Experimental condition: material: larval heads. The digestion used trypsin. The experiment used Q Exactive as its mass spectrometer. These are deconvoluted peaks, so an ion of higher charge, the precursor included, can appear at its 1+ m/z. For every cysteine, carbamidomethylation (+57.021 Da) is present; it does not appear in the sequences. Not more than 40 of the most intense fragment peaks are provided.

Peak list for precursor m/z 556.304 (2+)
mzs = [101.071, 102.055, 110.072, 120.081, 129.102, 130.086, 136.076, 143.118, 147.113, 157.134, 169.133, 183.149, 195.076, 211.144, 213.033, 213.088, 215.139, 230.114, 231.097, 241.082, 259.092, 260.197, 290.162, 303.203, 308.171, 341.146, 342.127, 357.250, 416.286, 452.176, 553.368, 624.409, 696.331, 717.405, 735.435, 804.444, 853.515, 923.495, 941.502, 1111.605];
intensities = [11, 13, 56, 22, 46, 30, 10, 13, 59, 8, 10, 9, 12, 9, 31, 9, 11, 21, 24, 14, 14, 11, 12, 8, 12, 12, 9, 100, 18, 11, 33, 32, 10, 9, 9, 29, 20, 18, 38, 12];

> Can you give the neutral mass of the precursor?
It comes to 1110.593 Da, via (m/z − 1.00728) × 2.

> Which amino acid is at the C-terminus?
Residue: lysine (K).

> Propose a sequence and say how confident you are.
{"GIHSSVDIGVK": "90%"}

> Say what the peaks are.
Imm-H (110.07) | y1-H2O (129.10) | y1-NH3 (130.09) | a2 (143.12) | y1 (147.11) | b3-H2O (290.16) | y3 (303.20) | b3 (308.17) | y4 (416.29) | b7 (696.33) | y7 (717.41) | y8 (804.44) | y9-H2O (923.50) | y9 (941.50) | p (1111.61)